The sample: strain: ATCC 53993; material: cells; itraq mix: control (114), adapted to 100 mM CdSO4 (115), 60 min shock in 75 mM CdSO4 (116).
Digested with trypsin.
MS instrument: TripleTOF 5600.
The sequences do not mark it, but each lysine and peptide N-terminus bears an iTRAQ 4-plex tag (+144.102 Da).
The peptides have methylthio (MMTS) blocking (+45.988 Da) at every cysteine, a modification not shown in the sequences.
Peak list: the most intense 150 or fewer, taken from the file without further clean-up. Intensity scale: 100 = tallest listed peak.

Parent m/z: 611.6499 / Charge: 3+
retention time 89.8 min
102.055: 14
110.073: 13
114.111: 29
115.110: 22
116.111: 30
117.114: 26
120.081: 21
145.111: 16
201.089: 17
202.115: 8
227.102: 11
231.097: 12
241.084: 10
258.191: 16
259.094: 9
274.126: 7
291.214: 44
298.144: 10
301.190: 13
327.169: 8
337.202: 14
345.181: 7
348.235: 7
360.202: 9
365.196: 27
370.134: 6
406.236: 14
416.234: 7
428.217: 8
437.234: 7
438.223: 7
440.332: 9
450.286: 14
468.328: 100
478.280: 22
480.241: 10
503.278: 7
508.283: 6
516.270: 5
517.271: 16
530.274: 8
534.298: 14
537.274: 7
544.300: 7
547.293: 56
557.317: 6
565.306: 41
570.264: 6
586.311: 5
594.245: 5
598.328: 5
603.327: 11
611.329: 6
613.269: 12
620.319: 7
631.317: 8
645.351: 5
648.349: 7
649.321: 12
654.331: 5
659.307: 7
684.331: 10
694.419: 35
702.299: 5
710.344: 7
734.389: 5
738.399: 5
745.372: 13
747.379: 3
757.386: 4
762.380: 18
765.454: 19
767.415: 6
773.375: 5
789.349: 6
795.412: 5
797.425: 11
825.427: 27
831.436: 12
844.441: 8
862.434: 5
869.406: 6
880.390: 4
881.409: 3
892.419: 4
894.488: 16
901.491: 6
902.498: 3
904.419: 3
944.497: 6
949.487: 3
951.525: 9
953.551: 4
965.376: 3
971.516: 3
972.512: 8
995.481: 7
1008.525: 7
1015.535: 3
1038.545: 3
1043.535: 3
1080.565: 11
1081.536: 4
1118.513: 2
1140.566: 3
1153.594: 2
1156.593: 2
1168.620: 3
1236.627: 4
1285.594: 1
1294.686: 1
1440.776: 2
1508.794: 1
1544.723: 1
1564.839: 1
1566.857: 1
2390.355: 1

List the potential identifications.
GYLSPYFVNNQDK
Assignment confidence: 0.99

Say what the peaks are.
ion	m/z
b(4)-H2O	547.293
y(1)	291.214
b(4)	565.306
reporter	116.111
reporter	114.111
b(2)	365.196
b(6)	825.427
reporter	117.114
reporter	115.110
b(3)	478.280
immonium F	120.081
y(5)	762.380
y(3)-NH3	517.271
tag ion	145.111
y(3)	534.298
a(2)	337.202
y(2)	406.236
a(3)	450.286
y(5)-NH3	745.372
b(7)	972.512
y(6)-NH3	844.441
y(4)-NH3	631.317
y(7)	1008.525
y(4)	648.349
a(7)	944.497
y(8)-H2O	1153.594